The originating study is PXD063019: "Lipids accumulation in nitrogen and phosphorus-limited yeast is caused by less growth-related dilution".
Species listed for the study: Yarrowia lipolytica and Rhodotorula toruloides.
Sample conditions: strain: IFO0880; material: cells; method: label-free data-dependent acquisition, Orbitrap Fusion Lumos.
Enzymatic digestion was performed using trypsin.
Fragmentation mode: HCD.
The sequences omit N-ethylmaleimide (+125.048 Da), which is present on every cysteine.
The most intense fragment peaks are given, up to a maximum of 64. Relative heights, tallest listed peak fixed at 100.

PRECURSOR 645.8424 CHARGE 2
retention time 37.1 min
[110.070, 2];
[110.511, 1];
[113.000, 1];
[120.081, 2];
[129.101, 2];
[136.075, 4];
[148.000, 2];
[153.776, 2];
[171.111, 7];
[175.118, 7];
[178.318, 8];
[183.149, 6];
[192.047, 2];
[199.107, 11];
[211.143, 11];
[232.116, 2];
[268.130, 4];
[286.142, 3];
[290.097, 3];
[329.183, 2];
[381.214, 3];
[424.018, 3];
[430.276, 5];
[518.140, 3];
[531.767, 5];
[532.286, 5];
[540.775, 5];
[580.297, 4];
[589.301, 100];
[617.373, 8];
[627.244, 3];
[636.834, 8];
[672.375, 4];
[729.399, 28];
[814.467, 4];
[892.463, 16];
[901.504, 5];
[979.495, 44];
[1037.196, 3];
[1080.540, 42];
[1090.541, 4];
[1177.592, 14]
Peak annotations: y1 +R 175.118, y4 +AAL 430.276, y6 +NQ 672.375, y7 +G 729.399, y8 +Y 892.463, y9 +S 979.495, y10 +T 1080.540, y10 2+ 540.775, y11 +P 1177.592, y11 2+ 589.301, b2 +IP 211.143, y10-H2O 2+ 531.767, y11-H2O 2+ 580.297, b4-H2O 381.214, a2 183.149, precursor-H2O 2+ 636.834, int. PT-CO 171.111, int. PT 199.107, int. PTS-H2O 268.130, int. PTS 286.142, imm. Y 136.075
What it could be:
- IPTSYGNQAALR, 0.99
Modifications: none
Calculated mass: 1289.6728 Da
Share of listed intensity explained: 83%
Backbone bonds with an ion: 8 of 11
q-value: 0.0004
Measured neutral mass: 1289.670 Da
Order not fixed by the main ion series: N7-Q8, A9-L11